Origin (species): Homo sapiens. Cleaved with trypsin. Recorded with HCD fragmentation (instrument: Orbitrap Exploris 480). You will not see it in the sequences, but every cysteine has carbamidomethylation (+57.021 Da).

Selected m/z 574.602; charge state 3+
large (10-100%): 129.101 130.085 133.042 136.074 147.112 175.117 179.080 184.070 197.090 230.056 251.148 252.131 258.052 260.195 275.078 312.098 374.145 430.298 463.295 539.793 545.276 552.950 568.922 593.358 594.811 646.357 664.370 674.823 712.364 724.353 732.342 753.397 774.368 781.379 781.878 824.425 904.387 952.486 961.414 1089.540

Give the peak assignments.
147.112 is y(1) +K | 260.195 is y(2) +L | 430.298 is y(4) +GI | 593.358 is y(5) +Y | 753.397 is y(6) +C | 824.425 is y(7) +A | 952.486 is y(8) +Q | 1089.540 is y(9) +H | 545.276 is y(9)^2 | 594.811 is y(10)^2 +V | 674.823 is y(11)^2 +C | 724.353 is y(12)^2 +V | 781.379 is y(13)^2 +N | 275.078 is b(2) +CN | 374.145 is b(3) +V | 129.101 is y(1)-H2O | 130.085 is y(1)-NH3 | 258.052 is b(2)-NH3 | 133.042 is a(1) | 568.922 is precursor-NH3^3 | 136.074 is Imm-Y | 781.878 is y(13)^2 iso1

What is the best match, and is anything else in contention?
CNVCVHQACYGILK
Conf.: 0.99

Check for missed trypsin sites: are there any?
There are none.

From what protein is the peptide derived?
E3 ubiquitin-protein ligase Jade-2 (JADE2, Q9NQC1), residues 222 to 235 (shared; other genes: 1).